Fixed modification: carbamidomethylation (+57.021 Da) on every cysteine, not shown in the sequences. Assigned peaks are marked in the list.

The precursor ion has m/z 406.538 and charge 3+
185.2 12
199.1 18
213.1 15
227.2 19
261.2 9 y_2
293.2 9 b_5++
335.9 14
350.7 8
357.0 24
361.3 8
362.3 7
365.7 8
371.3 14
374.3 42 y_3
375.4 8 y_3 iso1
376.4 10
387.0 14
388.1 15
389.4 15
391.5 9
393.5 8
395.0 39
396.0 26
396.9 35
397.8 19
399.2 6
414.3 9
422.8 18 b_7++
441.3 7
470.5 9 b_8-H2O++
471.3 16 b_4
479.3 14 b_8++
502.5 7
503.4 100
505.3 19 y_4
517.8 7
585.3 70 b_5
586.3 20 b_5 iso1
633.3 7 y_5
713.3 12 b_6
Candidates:
1. HFSVNQMINK, probability 99%
Modified residues: none; Chemical formula: C53H84N16O15S; Calculated monoisotopic mass: 1216.6023 Da; Cleavages seen: 5 of 9

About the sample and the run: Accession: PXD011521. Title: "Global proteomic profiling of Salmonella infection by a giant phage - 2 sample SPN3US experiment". Proteins were proteolysed with trypsin. Analysis was carried out on LTQ Orbitrap Velos. The fragment scans are low resolution (about ±0.5 m/z).